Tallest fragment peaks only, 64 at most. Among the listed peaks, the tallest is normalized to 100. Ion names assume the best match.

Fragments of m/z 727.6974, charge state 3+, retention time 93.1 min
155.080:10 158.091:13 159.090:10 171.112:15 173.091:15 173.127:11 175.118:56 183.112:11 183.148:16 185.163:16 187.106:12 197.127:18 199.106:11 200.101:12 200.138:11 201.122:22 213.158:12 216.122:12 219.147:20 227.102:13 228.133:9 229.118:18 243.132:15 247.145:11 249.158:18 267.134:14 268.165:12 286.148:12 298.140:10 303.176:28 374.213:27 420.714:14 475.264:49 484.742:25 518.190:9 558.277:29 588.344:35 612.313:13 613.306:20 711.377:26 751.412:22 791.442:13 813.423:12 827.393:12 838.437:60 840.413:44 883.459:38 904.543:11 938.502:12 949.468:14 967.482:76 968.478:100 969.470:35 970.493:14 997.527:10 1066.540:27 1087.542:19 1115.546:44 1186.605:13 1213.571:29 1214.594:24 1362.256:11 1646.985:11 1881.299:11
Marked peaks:
int TA-H2O 155.080
y1-NH3 158.091
int TA 173.091
y1 175.118
int PE-CO 199.106
int AAG 200.101
int EV-CO 201.122
int FV-CO 219.147
int PE 227.102
int EV 229.118
int FV 247.145
y3-NH3 286.148
b6-NH3++ 298.140
y3 303.176
y4 374.213
b8++ 420.714
y5 475.264
b9++ 484.742
b10++ 558.277
y6 588.344
b6 612.313
b7 711.377
y7 751.412
y8 838.437
b8 840.413
y9-H2O 949.468
y9 967.482
b9 968.478
y10 1066.540
b10 1115.546
b11 1214.594
Sequence: SAARPEVEQFVESYLTAAGR
Reliability: confident, 99%
Modifications: none | Error: -7.2 ppm | Share of listed intensity explained: 64% | Protein match: Phosphate-binding protein (sphX, A0A0K2GJR8) | Residues: 268-287 | Precursor neutral mass: 2180.070 Da

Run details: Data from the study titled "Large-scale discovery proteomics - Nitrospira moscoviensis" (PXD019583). The sample comes from Nitrospira moscoviensis. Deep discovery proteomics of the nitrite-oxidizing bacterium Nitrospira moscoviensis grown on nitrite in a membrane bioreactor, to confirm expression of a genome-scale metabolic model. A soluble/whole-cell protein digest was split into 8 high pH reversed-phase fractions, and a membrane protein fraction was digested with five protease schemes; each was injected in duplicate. Sample conditions: run type: fraction series; strain: M-1; genome: NZ_CP011801.1; material: cells; medium: NOB mineral salts medium with nitrite; setting: membrane bioreactor, steady state; extract: soluble protein fraction, high pH reversed-phase fractionated; fraction: high pH fraction 6. For digestion, trypsin was used. Instrument for these spectra: Q Exactive.